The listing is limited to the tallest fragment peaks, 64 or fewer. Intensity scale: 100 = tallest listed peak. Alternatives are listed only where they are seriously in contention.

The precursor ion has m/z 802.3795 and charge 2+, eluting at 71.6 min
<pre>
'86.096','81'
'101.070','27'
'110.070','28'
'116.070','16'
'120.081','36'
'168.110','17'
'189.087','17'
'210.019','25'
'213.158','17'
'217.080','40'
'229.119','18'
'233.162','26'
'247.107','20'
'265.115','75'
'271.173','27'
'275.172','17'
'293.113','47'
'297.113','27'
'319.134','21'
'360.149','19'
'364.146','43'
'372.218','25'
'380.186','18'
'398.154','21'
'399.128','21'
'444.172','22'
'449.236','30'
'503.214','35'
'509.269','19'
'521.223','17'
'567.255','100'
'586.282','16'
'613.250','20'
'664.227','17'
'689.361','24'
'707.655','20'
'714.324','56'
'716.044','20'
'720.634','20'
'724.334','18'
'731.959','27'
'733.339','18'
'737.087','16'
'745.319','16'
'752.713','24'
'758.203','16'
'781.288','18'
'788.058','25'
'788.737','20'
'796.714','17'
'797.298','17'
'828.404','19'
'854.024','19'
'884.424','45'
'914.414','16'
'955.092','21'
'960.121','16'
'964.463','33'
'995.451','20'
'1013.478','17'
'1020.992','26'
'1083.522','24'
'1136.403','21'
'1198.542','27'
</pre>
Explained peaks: y1 +P at 116.07, y5 at 567.26, y6 +F at 714.32, y8 +GL at 884.42, y10 +AQ at 1083.52, y11 +D at 1198.54, b2 +EY at 293.11, b4 +LD at 521.22, y9-NH3 at 995.45, b4-H2O at 503.21, a2 at 265.12, Imm-L/I at 86.10, Imm-Q at 101.07, Imm-H at 110.07, Imm-F at 120.08
Best match: EYLDAQGLFGEQHP, probability 99%
PTMs: none; Monoisotopic mass: 1602.7314 Da; Mass error: +8.1 ppm; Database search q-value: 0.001; Protein's organism: Haloferax mediterranei; Measured neutral mass: 1602.744 Da; Peptide ends: one end was not made by the enzyme; Order not fixed by the main ion series: E1-Y2, A5-Q6, G7-L8, G10-H13

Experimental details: Species sampled: Haloferax mediterranei ATCC 33500. The sample: strain: R-4 (ATCC 33500); material: membrane fraction (detergent micelles); genotype: wild type; treatment: anaerobic with 50 mM nitrate (denitrifying); time: 6 days anaerobic incubation; medium: 20% salt water with 0.5% yeast extract; extract: Triton X-100 solubilised membrane proteins; method: reversed-phase peptide LC, positive ESI QTOF, Auto MS/MS. The enzyme used for digestion was trypsin. Fragmentation | CID.